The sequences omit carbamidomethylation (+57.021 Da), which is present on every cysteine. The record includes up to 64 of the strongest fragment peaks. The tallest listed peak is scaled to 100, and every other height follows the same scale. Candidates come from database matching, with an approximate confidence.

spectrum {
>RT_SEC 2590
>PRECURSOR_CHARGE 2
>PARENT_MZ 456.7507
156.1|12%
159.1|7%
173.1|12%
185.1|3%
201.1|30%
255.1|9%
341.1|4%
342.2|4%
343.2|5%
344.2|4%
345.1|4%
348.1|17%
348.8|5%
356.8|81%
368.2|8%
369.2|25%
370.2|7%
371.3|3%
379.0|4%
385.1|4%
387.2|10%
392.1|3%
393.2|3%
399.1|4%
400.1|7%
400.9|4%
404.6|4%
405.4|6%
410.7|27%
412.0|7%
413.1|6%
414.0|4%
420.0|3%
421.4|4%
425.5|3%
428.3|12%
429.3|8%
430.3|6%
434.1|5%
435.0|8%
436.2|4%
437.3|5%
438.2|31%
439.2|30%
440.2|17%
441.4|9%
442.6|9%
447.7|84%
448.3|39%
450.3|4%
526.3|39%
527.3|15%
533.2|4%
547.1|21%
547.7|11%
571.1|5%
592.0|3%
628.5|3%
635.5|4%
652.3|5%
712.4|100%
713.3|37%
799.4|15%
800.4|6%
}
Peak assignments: 156.1 -> y1+ | 255.1 -> y2+ | 368.2 -> y3+ | 526.3 -> y5+ | 712.4 -> y6+ | 356.8 -> y6++ | 799.4 -> y7+ | 201.1 -> b2+ | 387.2 -> b3+ | 437.3 -> y4-H2O+ | 369.2 -> b3-H2O+ | 173.1 -> a2+ | 447.7 -> parent-H2O++ | 159.1 -> Imm-W | 527.3 -> y5+ isotope | 713.3 -> y6+ isotope | 800.4 -> y7+ isotope
Match: LSWASLVH
Reliability: 99%
Next best: none
PTMs: none | Monoisotopic mass: 911.4865 Da | Error: +0.4 ppm | Matched intensity: 56% | Cleavages seen: 6 of 7 | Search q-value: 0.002 | Residues whose order the peaks leave open: A4-S5

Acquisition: Experimental condition: run type: standard; material: synthetic tryptic peptide pool. The measurements used Orbitrap Fusion ETD as the mass spectrometer and CID for fragmentation. Fragment m/z values are accurate only to about 0.5. Origin: chemical peptide synthesis.